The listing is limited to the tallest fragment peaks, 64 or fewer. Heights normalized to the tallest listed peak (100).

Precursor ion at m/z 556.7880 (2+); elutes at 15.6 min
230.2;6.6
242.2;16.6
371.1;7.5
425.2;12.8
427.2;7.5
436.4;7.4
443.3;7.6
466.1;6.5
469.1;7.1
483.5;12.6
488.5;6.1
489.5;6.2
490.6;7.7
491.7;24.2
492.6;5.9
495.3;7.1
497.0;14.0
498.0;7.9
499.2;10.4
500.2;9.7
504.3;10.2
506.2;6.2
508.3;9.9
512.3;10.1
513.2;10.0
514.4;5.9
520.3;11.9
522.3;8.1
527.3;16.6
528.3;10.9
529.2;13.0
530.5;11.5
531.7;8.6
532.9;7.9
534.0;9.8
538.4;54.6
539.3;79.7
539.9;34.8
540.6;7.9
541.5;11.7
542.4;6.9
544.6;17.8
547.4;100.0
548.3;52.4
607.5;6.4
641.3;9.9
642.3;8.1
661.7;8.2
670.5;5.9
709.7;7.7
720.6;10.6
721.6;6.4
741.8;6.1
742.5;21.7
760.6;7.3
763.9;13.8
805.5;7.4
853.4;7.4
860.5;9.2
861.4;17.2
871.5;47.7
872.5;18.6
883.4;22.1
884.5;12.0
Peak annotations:
y3 +HLR	425.2
y5 +TD	641.3
y6 +T	742.5
y7 +E	871.5
y7++	436.4
b2 +LQ	242.2
b3 +E	371.1
y4-H2O	522.3
y7-H2O	853.4
precursor-H2O++	547.4
y7 M+1	872.5
Possible identities:
  LQETTDHLR (0.99)
Modified residues: none; Theoretical neutral mass: 1111.5622 Da; Explained intensity: 27%; Cleavages seen: 4 of 8; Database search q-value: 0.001; Order not shown by the fragments: L1-Q2, T5-D6, H7-R9

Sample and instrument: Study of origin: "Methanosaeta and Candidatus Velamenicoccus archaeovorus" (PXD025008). Recorded for this sample: run type: fraction series; organism: Methanosaeta and Candidatus Velamenicoccus archaeovorus (enrichment culture); material: cells; medium: methanogenic medium with limonene as carbon source; extract: 10 000 S pellet (10kS cells); fraction: gel slice 01. The digest was prepared with trypsin. Fragmentation: CID; instrument: LTQ Orbitrap Velos. MS2 resolution: low (0.5 m/z tolerance).